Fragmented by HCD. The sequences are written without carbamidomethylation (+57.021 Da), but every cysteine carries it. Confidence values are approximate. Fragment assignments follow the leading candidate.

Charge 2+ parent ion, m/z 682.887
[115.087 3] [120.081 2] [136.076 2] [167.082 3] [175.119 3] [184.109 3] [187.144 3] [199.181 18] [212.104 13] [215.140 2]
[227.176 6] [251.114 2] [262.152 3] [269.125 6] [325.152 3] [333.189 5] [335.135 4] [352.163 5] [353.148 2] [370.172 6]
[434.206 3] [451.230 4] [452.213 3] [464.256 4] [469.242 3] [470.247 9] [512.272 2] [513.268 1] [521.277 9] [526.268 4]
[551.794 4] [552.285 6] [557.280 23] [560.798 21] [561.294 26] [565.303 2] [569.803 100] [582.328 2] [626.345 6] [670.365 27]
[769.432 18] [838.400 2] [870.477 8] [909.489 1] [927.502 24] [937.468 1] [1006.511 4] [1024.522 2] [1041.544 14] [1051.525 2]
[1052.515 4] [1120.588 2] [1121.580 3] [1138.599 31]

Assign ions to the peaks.
y1 at 175.119 | y2 at 262.152 | y3 at 333.189 | y4 at 470.247 | y5 at 557.280 | y6 at 670.365 | y7 at 769.432 | y8 at 870.477 | y9 at 927.502 | y9^2+ at 464.256 | y10 at 1041.544 | y10^2+ at 521.277 | y11 at 1138.599 | y11^2+ at 569.803 | y12^2+ at 626.345 | b2 at 227.176 | y9-H2O at 909.489 | y10-NH3 at 1024.522 | y10-H2O^2+ at 512.272 | y11-H2O at 1120.588 | y11-NH3 at 1121.580 | y11-H2O^2+ at 560.798 | y11-NH3^2+ at 561.294 | a2 at 199.181 | internal PN-CO at 184.109 | internal PN at 212.104 | internal PNG at 269.125 | internal PNGT at 370.172 | internal PNGTV at 469.242 | internal PNGTVL at 582.328

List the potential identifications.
{"LLPNGTVLSHASR": 0.99}

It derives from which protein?
Leucine-rich repeat-containing protein 4 (LRRC4, Q9HBW1), residues 385 to 397.